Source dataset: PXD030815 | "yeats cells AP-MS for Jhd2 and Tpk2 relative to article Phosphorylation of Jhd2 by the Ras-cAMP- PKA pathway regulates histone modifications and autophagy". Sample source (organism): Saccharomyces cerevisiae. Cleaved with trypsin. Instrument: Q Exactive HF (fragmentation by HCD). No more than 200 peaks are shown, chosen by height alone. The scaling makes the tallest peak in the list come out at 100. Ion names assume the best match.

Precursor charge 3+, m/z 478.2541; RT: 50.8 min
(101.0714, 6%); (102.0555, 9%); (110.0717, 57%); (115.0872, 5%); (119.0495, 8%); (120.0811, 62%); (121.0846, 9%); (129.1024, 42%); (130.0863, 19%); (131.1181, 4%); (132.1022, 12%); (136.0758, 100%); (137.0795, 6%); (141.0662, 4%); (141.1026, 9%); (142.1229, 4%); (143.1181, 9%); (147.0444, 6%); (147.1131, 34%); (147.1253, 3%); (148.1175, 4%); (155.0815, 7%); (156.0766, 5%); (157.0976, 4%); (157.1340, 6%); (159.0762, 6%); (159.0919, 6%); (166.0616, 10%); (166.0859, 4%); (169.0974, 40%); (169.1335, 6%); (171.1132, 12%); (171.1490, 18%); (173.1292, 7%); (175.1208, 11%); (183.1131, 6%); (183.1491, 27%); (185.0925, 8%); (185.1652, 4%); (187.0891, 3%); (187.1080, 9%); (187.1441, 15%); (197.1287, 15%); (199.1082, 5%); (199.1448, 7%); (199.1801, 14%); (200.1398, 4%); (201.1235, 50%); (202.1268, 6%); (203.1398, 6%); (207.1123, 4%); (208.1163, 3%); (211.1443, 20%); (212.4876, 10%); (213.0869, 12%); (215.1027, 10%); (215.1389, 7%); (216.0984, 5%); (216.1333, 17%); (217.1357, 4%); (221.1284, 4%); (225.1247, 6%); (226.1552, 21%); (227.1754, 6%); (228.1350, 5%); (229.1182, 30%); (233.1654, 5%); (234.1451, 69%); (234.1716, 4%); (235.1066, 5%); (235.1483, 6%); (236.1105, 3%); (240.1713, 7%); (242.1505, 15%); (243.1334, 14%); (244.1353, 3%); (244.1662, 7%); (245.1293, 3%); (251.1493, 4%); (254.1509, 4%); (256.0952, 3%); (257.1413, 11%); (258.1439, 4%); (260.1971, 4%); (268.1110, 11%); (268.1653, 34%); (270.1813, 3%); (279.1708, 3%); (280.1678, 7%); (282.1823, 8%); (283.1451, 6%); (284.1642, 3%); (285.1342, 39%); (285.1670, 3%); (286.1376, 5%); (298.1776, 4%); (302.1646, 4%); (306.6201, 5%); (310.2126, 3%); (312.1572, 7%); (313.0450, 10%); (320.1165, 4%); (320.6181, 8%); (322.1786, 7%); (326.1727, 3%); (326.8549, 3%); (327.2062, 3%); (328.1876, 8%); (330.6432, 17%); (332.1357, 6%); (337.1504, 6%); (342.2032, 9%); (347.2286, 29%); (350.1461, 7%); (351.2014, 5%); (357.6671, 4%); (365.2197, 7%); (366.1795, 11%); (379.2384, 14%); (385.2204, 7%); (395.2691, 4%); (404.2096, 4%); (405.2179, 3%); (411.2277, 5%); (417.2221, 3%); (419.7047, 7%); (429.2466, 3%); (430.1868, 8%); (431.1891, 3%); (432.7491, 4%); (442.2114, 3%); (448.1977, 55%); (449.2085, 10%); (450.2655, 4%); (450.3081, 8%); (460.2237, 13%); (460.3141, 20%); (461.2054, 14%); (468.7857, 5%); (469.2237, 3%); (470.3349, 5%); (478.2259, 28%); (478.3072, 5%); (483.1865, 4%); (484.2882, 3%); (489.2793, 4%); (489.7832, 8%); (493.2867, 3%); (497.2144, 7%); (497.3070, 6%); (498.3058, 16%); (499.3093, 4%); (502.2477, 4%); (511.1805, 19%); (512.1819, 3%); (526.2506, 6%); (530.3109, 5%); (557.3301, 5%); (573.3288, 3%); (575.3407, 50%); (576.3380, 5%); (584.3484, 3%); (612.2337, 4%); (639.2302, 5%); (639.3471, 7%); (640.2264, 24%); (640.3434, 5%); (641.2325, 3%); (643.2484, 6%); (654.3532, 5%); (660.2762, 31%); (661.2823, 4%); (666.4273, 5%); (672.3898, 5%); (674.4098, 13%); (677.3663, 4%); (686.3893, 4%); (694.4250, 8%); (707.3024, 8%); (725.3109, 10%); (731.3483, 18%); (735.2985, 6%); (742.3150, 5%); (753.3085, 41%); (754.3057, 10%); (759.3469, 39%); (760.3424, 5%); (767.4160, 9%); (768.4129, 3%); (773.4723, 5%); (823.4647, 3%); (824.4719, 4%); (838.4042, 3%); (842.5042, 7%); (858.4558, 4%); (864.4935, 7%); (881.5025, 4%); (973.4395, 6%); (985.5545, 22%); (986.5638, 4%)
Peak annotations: [(147.1131, "y1"), (234.1451, "y2"), (347.2286, "y3"), (460.3141, "y4"), (575.3407, "y5"), (674.4098, "y6"), (773.4723, "y7"), (985.5545, "y9"), (493.2867, "y9++"), (448.1977, "b3"), (660.2762, "b5"), (330.6432, "b5++"), (759.3469, "b6"), (973.4395, "b8"), (129.1024, "y1-H2O"), (130.0863, "y1-NH3"), (216.1333, "y2-H2O"), (557.3301, "y5-H2O"), (279.1708, "y5-H2O++"), (430.1868, "b3-H2O"), (283.1451, "a2"), (731.3483, "a6"), (312.1572, "internal PDV"), (328.1876, "internal VDL"), (342.2032, "internal DLL"), (350.1461, "internal HPD"), (497.2144, "internal FHPD"), (526.2506, "internal PDVVD"), (110.0717, "Imm-H"), (120.0811, "Imm-F"), (136.0758, "Imm-Y"), (121.0846, "Imm-F 13C"), (137.0795, "Imm-Y 13C"), (148.1175, "y1 13C"), (217.1357, "y2-H2O 13C"), (235.1483, "y2 13C"), (431.1891, "b3-H2O 13C"), (661.2823, "b5 13C"), (986.5638, "y9 13C")]
Call: YFHPDVVDLLSK
Reliability: very strong
Lower-ranked matches: none
Formula: C68H101N15O19
Explained intensity: 39%
Taxon: Saccharomyces cerevisiae
Neutral mass: 1431.740 Da
Peptide ends: one end was not made by the enzyme
Residues the ladder does not order: Y1-H3, P4-D5